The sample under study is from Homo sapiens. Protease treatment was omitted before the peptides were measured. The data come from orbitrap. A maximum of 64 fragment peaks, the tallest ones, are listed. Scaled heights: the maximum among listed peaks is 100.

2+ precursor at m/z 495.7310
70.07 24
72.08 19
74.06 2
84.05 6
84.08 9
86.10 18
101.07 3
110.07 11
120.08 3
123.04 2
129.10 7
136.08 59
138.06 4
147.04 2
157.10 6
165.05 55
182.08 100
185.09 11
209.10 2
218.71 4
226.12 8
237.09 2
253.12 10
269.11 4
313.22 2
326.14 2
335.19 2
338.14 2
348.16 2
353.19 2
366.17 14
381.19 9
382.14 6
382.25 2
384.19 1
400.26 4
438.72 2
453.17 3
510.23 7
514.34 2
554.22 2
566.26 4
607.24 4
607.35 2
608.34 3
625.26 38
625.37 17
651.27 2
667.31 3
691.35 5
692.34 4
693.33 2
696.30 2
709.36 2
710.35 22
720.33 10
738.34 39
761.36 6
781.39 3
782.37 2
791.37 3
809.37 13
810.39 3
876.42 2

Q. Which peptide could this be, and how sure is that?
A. ATAHEDLAY
Reliability: almost certain

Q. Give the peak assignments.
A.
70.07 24 n/a
72.08 19 n/a
74.06 2 Imm-T
84.05 6 Imm-E-H2O
84.08 9 n/a
86.10 18 Imm-L/I
101.07 3 n/a
110.07 11 Imm-H
120.08 3 n/a
123.04 2 n/a
129.10 7 n/a
136.08 59 Imm-Y
138.06 4 n/a
147.04 2 n/a
157.10 6 n/a
165.05 55 n/a
182.08 100 y1
185.09 11 n/a
209.10 2 int AH
218.71 4 n/a
226.12 8 b3-H2O
237.09 2 n/a
253.12 10 y2
269.11 4 n/a
313.22 2 n/a
326.14 2 n/a
335.19 2 n/a
338.14 2 int AHE
348.16 2 n/a
353.19 2 a4
366.17 14 n/a
381.19 9 b4
382.14 6 int HED
382.25 2 n/a
384.19 1 n/a
400.26 4 n/a
438.72 2 n/a
453.17 3 int AHED
510.23 7 b5
514.34 2 n/a
554.22 2 n/a
566.26 4 n/a
607.24 4 b6-H2O
607.35 2 n/a
608.34 3 n/a
625.26 38 b6
625.37 17 n/a
651.27 2 n/a
667.31 3 n/a
691.35 5 n/a
692.34 4 n/a
693.33 2 n/a
696.30 2 n/a
709.36 2 n/a
710.35 22 a7
720.33 10 b7-H2O
738.34 39 b7
761.36 6 n/a
781.39 3 a8
782.37 2 n/a
791.37 3 b8-H2O
809.37 13 b8
810.39 3 n/a
876.42 2 n/a
Probable second peptide in the scan: KLASPQPSY/2 at m/z 495.77, with y2 269.11, b3 313.22, y3 366.17, b4 400.26, b6 625.37